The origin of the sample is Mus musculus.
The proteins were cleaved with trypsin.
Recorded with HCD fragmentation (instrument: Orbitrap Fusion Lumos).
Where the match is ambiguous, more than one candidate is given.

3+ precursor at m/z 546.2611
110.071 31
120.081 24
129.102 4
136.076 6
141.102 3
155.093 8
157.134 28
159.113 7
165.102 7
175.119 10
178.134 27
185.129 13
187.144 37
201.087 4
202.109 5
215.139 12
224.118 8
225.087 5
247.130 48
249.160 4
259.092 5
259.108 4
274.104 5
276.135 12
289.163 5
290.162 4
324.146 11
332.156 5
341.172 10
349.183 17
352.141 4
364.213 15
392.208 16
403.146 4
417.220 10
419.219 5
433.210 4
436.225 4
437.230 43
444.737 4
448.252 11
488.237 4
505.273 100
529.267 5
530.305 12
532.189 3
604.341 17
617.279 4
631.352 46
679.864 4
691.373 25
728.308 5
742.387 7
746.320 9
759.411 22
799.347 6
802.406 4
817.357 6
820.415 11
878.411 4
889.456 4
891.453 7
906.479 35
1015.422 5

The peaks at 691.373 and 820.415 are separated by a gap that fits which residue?
Between the peaks lies a gap of 129.042, matching glutamate (E), for which the residue mass is 129.043.

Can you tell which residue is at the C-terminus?
Arginine, i.e. R.

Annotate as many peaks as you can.
y1 +R = 175.119, y3 +SS = 349.183, y4 +V = 448.252, y5 +G = 505.273, y6 +V = 604.341, y7 +S = 691.373, y8 +E = 820.415, y9 +A = 891.453, b2 +TL = 215.139, b5 +SGE = 488.237, b6 +E = 617.279, b7 +E = 746.320, b8 +A = 817.357, y3-NH3 = 332.156, y8-H2O = 802.406, y9-H2O++ = 437.230, b7-H2O = 728.308, b8-H2O = 799.347, b10-H2O = 1015.422, a2 = 187.144, internal EA = 201.087, internal EE = 259.092, internal SGE = 274.104, internal SGEE = 403.146

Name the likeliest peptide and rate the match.
TLSGEEEAESVGVSSR (99%)
Probably co-isolated: AIFQTIQNR/2 at m/z 545.80, with b2 = 185.129, y2 = 289.163, y3 = 417.220, y4 = 530.305, y5 = 631.352, y6 = 759.411, y7 = 906.479